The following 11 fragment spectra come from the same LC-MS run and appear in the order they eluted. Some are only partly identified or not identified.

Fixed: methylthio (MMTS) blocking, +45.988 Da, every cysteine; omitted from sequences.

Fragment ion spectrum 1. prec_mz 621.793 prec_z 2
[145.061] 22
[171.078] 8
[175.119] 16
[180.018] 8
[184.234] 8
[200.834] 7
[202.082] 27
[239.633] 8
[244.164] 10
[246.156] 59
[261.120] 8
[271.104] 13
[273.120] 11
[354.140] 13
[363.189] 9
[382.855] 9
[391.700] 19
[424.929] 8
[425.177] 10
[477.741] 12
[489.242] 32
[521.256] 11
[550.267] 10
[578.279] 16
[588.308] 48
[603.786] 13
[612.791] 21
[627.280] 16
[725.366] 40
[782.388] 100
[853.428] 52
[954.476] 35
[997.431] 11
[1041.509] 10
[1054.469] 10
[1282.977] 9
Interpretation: SGGSTAGHVNQ(deam)AR (0.65); SGGSTAGHVN(deam)QAR (0.35)
Same sequence; the site is what is uncertain.
Neutral mass: 1241.571 Da
Fragment annotation (top candidate): 782.388 -> y7, 246.156 -> y2, 853.428 -> y8, 588.308 -> y5, 725.366 -> y6, 954.476 -> y9, 489.242 -> y4, 202.082 -> b3, 145.061 -> b2, 612.791 -> precursor-H2O^2, 391.700 -> y7^2, 175.119 -> y1, 578.279 -> y12^2, 271.104 -> b4-H2O, 477.741 -> y9^2, 997.431 -> b11, 521.256 -> y10^2, 1041.509 -> y10, 363.189 -> y6^2

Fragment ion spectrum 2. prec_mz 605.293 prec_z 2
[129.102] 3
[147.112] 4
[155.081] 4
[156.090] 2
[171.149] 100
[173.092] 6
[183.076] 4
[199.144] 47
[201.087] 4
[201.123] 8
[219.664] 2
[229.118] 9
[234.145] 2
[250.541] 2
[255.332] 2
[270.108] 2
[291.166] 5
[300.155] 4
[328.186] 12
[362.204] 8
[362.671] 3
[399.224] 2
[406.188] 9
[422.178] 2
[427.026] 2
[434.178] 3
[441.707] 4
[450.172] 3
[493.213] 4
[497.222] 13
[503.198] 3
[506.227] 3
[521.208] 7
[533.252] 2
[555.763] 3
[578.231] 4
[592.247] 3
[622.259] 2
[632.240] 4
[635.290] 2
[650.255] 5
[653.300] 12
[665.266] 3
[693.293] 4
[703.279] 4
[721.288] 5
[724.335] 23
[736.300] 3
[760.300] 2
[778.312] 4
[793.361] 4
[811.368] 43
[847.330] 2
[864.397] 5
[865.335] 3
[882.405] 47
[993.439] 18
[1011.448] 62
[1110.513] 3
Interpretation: VVEASAN(-nh3)GHAGSK (0.70)
Neutral mass: 1208.571 Da
Fragment annotation: 171.149 -> a2, 1011.448 -> y11, 882.405 -> y10, 199.144 -> b2, 811.368 -> y9, 724.335 -> y8, 993.439 -> y11-H2O, 497.222 -> y11-H2O^2, 328.186 -> b3, 653.300 -> y7, 406.188 -> y9^2, 229.118 -> internal-VE, 362.204 -> y4, 201.123 -> internal-VE-CO, 173.092 -> internal-EA-CO, 291.166 -> y3, 864.397 -> y10-H2O, 300.155 -> internal-VEA, 441.707 -> y10^2, 147.112 -> y1, 183.076 -> internal-EA-H2O, 793.361 -> y9-H2O, 201.087 -> internal-EA, 555.763 -> y12^2, 1110.513 -> y12, 129.102 -> y1-H2O, 362.671 -> y8^2, 506.227 -> y11^2, 234.145 -> y2, 635.290 -> y7-H2O, 399.224 -> b4

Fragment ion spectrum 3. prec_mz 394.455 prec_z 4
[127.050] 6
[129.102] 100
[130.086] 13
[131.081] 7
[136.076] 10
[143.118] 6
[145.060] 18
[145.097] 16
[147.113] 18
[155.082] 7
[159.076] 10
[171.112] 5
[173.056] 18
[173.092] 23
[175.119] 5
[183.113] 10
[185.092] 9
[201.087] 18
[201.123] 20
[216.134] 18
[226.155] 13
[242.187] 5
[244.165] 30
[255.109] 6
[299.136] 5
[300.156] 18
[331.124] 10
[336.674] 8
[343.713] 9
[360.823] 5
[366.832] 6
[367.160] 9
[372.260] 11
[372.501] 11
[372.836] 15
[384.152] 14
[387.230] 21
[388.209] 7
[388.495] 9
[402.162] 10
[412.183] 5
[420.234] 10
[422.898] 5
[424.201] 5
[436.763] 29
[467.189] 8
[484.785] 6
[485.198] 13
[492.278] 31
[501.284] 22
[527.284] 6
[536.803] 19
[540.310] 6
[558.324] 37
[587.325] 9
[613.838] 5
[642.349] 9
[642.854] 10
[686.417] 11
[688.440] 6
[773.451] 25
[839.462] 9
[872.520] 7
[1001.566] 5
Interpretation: TGN(deam)GATAEVSKGEKPK (0.90)
Explained intensity: 75%
Species: Marchantia polymorpha
Neutral mass: 1573.791 Da
Fragment annotation: 129.102 -> y1-H2O, 558.324 -> y5, 492.278 -> y9-H2O^2, 244.165 -> y2, 436.763 -> y8^2, 773.451 -> y7, 173.092 -> internal-AT, 501.284 -> y9^2, 387.230 -> y7^2, 536.803 -> y10^2, 145.060 -> internal-GN(deam)-CO, 147.113 -> y1, 173.056 -> internal-GN(deam), 201.087 -> internal-AE, 300.156 -> internal-AEV, 216.134 -> internal-SK, 145.097 -> internal-AT-CO, 384.152 -> b5-H2O, 130.086 -> y1-NH3, 485.198 -> b6-H2O, 226.155 -> y2-H2O, 372.260 -> y3, 686.417 -> y6, 402.162 -> b5, 159.076 -> b2, 642.854 -> y13-H2O^2 13C, 331.124 -> b4, 642.349 -> y13-H2O^2, 587.325 -> y11^2, 343.713 -> y6^2, 872.520 -> y8, 155.082 -> internal-AT-H2O, 131.081 -> a2, 540.310 -> y5-H2O, 613.838 -> y12-H2O^2, 1001.566 -> y9

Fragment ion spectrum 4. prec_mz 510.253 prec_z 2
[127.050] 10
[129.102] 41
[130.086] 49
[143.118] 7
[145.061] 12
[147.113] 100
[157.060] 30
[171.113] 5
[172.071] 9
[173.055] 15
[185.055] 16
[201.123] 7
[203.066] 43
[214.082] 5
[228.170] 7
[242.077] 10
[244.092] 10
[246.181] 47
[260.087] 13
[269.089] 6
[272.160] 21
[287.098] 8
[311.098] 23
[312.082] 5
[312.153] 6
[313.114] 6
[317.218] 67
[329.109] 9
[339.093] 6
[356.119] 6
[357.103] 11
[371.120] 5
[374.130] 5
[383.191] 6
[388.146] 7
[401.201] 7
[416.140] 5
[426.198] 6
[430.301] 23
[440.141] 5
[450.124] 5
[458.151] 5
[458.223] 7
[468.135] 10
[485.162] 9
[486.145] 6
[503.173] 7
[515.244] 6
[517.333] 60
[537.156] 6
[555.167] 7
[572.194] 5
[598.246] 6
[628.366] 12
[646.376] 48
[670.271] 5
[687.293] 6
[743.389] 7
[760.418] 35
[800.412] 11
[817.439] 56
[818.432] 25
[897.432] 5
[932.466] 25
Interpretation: SN(deam)GNESIAVK (0.99)
Explained intensity: 80%
Species: Marchantia polymorpha
Neutral mass: 1018.491 Da
Fragment annotation: 147.113 -> y1, 317.218 -> y3, 517.333 -> y5, 817.439 -> y8, 130.086 -> y1-NH3, 646.376 -> y6, 246.181 -> y2, 203.066 -> b2, 129.102 -> y1-H2O, 760.418 -> y7, 932.466 -> y9, 430.301 -> y4, 272.160 -> internal-SIA, 185.055 -> b2-H2O, 173.055 -> internal-N(deam)G, 260.087 -> b3, 145.061 -> internal-N(deam)G-CO, 628.366 -> y6-H2O, 357.103 -> b4-NH3, 800.412 -> y8-NH3, 242.077 -> b3-H2O, 244.092 -> internal-NE, 172.071 -> internal-GN, 485.162 -> b5-H2O, 287.098 -> internal-N(deam)GN, 143.118 -> internal-AV-CO, 401.201 -> internal-ESIA, 388.146 -> internal-GNES, 201.123 -> internal-SI, 458.223 -> y9-NH3^2, 503.173 -> b5, 228.170 -> y2-H2O, 743.389 -> y7-NH3, 356.119 -> b4-H2O, 486.145 -> b5-NH3, 416.140 -> internal-N(deam)GNE, 171.113 -> internal-AV, 572.194 -> b6-H2O, 374.130 -> b4

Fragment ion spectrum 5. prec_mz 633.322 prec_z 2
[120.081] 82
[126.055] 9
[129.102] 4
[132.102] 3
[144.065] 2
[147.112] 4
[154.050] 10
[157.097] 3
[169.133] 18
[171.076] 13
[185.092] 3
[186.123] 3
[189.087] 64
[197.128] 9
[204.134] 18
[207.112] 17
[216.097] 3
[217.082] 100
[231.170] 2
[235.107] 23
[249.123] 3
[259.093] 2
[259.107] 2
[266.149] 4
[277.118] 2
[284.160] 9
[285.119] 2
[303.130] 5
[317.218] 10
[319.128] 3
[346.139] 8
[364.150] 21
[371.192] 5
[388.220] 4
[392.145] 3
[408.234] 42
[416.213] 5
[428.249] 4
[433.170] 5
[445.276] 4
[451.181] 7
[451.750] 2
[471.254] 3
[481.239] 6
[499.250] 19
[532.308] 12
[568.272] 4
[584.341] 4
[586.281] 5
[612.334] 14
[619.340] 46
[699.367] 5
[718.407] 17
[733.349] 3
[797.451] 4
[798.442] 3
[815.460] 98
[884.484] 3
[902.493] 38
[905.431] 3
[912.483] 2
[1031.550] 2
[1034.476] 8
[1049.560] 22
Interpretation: SEFSPVSSQIGK (0.99)
Explained intensity: 89%
Species: Marchantia polymorpha
Neutral mass: 1264.629 Da
Termini: one end was not made by the enzyme
Fragment annotation: 217.082 -> b2, 815.460 -> y8, 120.081 -> F immonium, 189.087 -> a2, 619.340 -> y6, 408.234 -> y8^2, 902.493 -> y9, 235.107 -> internal-FS, 1049.560 -> y10, 364.150 -> b3, 499.250 -> internal-PVSSQ, 169.133 -> internal-PV-CO, 204.134 -> y2, 207.112 -> internal-FS-CO, 718.407 -> y7, 612.334 -> internal-PVSSQI, 532.308 -> y5, 317.218 -> y3, 284.160 -> internal-SPV, 197.128 -> internal-PV, 346.139 -> b3-H2O, 451.181 -> b4, 303.130 -> internal-SSQ, 433.170 -> b4-H2O, 371.192 -> internal-SPVS, 416.213 -> internal-SSQI, 147.112 -> y1, 129.102 -> y1-H2O, 445.276 -> y4, 428.249 -> y4-NH3, 797.451 -> y8-H2O, 266.149 -> internal-SPV-H2O, 186.123 -> y2-H2O, 216.097 -> internal-SQ, 185.092 -> internal-SP, 157.097 -> internal-SP-CO, 884.484 -> y9-H2O, 249.123 -> internal-EF-CO, 451.750 -> y9^2, 277.118 -> internal-EF, 259.107 -> internal-EF-H2O, 285.119 -> internal-SSQ-H2O, 1031.550 -> y10-H2O

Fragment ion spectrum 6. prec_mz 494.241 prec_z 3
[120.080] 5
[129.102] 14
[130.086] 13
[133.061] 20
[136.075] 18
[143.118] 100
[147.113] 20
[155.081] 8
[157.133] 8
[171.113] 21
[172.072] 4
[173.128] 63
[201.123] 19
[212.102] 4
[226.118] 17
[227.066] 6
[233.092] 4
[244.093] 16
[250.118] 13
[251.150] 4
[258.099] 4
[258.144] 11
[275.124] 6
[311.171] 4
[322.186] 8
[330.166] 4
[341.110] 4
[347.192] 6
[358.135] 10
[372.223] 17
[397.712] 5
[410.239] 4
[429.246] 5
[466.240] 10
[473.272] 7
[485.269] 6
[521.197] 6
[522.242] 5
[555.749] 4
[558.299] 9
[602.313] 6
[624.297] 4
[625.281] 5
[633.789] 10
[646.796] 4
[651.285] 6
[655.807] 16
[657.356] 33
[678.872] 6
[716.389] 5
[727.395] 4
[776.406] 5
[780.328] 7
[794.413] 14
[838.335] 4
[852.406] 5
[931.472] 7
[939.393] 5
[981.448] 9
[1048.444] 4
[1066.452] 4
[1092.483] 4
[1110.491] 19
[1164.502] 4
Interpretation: AVSIEEEVETPQK + a sodium ion in place of a proton (+21.982 Da) (site open) (0.90)
Species: Marchantia polymorpha
Neutral mass: 1479.701 Da
Fragment annotation: 143.118 -> a2, 171.113 -> b2, 147.113 -> y1, 1110.491 -> y9, 372.223 -> y3, 655.807 -> y11^2, 129.102 -> y1-H2O, 130.086 -> y1-NH3, 258.144 -> b3, 981.448 -> y8, 473.272 -> y4, 602.313 -> y5, 852.406 -> y7, 1092.483 -> y9-H2O, 646.796 -> y11-H2O^2, 555.749 -> y9^2, 330.166 -> internal-SIE

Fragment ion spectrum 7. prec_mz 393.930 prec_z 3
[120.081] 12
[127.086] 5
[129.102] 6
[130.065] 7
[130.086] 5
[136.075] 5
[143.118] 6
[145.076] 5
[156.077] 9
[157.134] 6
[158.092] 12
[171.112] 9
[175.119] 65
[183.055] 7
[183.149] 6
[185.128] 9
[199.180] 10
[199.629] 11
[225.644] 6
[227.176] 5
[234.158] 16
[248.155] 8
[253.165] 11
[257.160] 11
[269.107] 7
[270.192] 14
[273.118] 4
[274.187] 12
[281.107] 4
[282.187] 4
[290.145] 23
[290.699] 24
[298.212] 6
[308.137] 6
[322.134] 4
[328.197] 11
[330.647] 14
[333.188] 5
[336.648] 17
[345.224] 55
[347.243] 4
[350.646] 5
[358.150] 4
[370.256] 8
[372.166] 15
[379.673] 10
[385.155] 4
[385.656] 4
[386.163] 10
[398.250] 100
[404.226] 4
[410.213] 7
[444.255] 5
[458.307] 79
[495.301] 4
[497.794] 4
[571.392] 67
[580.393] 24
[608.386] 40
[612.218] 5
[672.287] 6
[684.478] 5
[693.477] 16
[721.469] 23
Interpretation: LRQPLLIAVR picked at isotope +1 (0.99)
Explained intensity: 69%
Species: Marchantia polymorpha
Neutral mass: 1178.768 Da (M+1 peak)
Fragment annotation: 398.250 -> b3, 458.307 -> y4, 571.392 -> y5, 175.119 -> y1, 345.224 -> y3, 608.386 -> b5, 580.393 -> a5, 721.469 -> b6, 693.477 -> a6, 270.192 -> b2, 158.092 -> y1-NH3, 274.187 -> y2, 257.160 -> y2-NH3, 199.629 -> b3^2, 253.165 -> b2-NH3, 328.197 -> y3-NH3, 199.180 -> internal-LL-CO, 171.112 -> internal-AV, 185.128 -> internal-IA, 248.155 -> b4^2, 370.256 -> a3, 157.134 -> internal-IA-CO, 298.212 -> internal-LIA, 143.118 -> internal-AV-CO, 127.086 -> b2-NH3^2, 227.176 -> internal-LL, 684.478 -> y6, 495.301 -> b4

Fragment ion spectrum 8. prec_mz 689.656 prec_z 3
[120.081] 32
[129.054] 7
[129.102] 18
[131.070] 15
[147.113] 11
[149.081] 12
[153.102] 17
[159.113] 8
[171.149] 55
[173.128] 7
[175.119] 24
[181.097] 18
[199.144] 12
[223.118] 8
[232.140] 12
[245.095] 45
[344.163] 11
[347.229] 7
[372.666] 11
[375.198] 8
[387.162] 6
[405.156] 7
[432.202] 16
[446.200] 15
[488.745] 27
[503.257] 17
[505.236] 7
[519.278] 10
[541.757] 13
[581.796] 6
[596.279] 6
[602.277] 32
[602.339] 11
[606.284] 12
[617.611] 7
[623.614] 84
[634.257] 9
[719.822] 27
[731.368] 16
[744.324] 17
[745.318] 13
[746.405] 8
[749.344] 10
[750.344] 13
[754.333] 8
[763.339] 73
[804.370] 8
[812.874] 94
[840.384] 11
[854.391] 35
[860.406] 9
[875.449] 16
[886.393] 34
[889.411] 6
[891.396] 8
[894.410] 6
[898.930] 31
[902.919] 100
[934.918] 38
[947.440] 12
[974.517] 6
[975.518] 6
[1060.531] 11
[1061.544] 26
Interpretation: VVPM(ox)VSGPSDLSEEVQAER with a sodium ion in place of a proton (+21.982 Da); the site is not settled (0.90)
Species: Marchantia polymorpha
Neutral mass: 2065.946 Da
Fragment annotation: 902.919 -> y17-CH4SO^2, 812.874 -> y15^2, 623.614 -> y17^3, 763.339 -> y14^2, 171.149 -> a2, 934.918 -> y17^2, 854.391 -> y16-CH4SO^2, 886.393 -> y16^2, 719.822 -> y13^2, 175.119 -> y1, 503.257 -> y4, 731.368 -> y6, 199.144 -> b2, 947.440 -> y8, 1060.531 -> y9, 344.163 -> internal-VPM(ox), 860.406 -> y7, 754.333 -> y14-H2O^2, 375.198 -> y3

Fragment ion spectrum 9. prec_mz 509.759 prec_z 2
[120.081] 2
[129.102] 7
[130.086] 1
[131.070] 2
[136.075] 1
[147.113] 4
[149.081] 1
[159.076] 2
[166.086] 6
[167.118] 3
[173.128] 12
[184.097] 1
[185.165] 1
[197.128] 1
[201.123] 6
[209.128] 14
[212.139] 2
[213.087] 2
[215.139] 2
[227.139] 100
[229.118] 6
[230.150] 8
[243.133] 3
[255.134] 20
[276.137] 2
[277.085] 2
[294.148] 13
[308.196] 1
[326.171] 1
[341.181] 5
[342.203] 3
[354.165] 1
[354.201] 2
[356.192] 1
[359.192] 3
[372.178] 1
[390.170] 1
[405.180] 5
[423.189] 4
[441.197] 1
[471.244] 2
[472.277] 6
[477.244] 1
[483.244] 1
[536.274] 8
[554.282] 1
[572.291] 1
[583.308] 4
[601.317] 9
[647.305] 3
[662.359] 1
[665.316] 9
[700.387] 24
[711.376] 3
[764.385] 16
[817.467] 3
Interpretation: (+26)-DIVELEM(ox)K (0.85)
Explained intensity: 79%
Species: Marchantia polymorpha
Neutral mass: 1017.503 Da
Fragment annotation: 227.139 -> a2, 700.387 -> y6-CH4SO, 255.134 -> b2, 764.385 -> y6, 294.148 -> y2, 665.316 -> y5, 601.317 -> y5-CH4SO, 536.274 -> y4, 230.150 -> y2-CH4SO, 129.102 -> y1-H2O, 229.118 -> internal-VE, 201.123 -> internal-VE-CO, 472.277 -> y4-CH4SO, 405.180 -> y3-H2O, 423.189 -> y3, 147.113 -> y1, 342.203 -> internal-IVE, 243.133 -> internal-EL, 359.192 -> y3-CH4SO, 647.305 -> y5-H2O, 471.244 -> internal-VELE, 277.085 -> internal-EM(ox), 276.137 -> y2-H2O, 215.139 -> internal-EL-CO, 354.201 -> b3, 372.178 -> internal-ELE, 130.086 -> y1-NH3, 354.165 -> internal-ELE-H2O, 483.244 -> b4, 390.170 -> internal-LEM(ox)

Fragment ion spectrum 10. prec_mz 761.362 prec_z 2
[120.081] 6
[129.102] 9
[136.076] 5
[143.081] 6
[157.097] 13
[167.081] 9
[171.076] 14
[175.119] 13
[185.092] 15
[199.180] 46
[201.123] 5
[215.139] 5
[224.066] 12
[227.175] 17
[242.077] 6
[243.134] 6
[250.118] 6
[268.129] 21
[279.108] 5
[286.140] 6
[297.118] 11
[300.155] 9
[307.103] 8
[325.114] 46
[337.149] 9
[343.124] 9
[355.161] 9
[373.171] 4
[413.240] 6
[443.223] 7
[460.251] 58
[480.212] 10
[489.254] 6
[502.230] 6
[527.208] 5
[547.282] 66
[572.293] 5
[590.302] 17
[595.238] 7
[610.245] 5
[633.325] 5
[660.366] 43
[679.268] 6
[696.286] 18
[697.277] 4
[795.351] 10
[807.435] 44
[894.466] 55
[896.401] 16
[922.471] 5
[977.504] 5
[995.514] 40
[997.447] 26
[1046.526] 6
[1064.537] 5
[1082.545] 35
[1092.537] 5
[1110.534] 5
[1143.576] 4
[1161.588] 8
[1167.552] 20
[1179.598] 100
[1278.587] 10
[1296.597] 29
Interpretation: GN(-nh3)STPSTSFLSPSTR (0.70)
Neutral mass: 1520.709 Da
Fragment annotation: 1179.598 -> y11, 547.282 -> y5, 460.251 -> y4, 894.466 -> y8, 325.114 -> b4-H2O, 807.435 -> y7, 660.366 -> y6, 995.514 -> y9, 1082.545 -> y10, 268.129 -> internal-STP-H2O, 590.302 -> y11^2, 185.092 -> internal-PS, 157.097 -> internal-PS-CO, 175.119 -> y1, 224.066 -> b3-H2O, 343.124 -> b4, 167.081 -> internal-PS-H2O, 1161.588 -> y11-H2O, 443.223 -> y4-NH3, 489.254 -> y9-H2O^2, 286.140 -> internal-STP, 242.077 -> b3, 120.081 -> F immonium, 633.325 -> internal-PSTSFL, 1064.537 -> y10-H2O, 527.208 -> b6, 201.123 -> internal-LS, 977.504 -> y9-H2O, 610.245 -> b7-H2O, 697.277 -> b8-H2O, 373.171 -> internal-STPS

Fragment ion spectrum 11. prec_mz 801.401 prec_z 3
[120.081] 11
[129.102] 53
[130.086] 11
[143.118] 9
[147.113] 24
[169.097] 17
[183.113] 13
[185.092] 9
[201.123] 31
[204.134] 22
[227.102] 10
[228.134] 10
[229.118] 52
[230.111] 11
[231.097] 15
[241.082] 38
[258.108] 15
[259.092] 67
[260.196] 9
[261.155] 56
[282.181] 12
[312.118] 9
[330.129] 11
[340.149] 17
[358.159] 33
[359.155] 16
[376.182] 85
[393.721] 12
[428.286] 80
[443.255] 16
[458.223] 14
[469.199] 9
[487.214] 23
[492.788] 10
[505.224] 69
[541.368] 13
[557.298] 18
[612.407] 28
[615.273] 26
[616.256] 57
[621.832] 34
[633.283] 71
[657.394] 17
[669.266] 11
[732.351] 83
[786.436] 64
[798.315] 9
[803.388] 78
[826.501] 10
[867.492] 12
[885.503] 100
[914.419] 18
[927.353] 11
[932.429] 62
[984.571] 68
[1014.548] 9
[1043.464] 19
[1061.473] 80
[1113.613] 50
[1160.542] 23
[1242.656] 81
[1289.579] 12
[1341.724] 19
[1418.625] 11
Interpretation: KTVVTQEVVEEVEEAVQEN(deam)GGK (0.99)
Explained intensity: 90%
Species: Marchantia polymorpha
Neutral mass: 2401.181 Da
Fragment annotation: 885.503 -> b8, 376.182 -> y4, 732.351 -> y7, 1242.656 -> b11, 428.286 -> b4, 1061.473 -> y10, 803.388 -> y8, 633.283 -> y6, 505.224 -> y5, 984.571 -> b9, 259.092 -> internal-EE, 786.436 -> b7, 932.429 -> y9, 616.256 -> y6-NH3, 261.155 -> y3, 129.102 -> y1-H2O, 229.118 -> internal-EV, 1113.613 -> b10, 241.082 -> internal-EE-H2O, 621.832 -> b11^2, 358.159 -> internal-VEE, 201.123 -> internal-TV, 615.273 -> y6-H2O, 147.113 -> y1, 1160.542 -> y11, 487.214 -> y5-H2O, 204.134 -> y2, 1341.724 -> b12, 1043.464 -> y10-H2O, 914.419 -> y9-H2O, 340.149 -> internal-VEE-H2O, 657.394 -> b6, 359.155 -> y4-NH3, 443.255 -> b8^2, 231.097 -> internal-EE-CO, 258.108 -> internal-QE, 458.223 -> internal-VTQE, 183.113 -> internal-TV-H2O, 867.492 -> b8-H2O, 393.721 -> b7^2, 1289.579 -> y12, 330.129 -> internal-EEA, 1418.625 -> y13, 130.086 -> y1-NH3, 230.111 -> internal-TQ, 492.788 -> b9^2, 228.134 -> internal-VQ, 312.118 -> internal-EEA-H2O

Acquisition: The sample analysed here came from Marchantia polymorpha. Protease used: trypsin. Spectra from Orbitrap Exploris 480, fragmentation method HCD.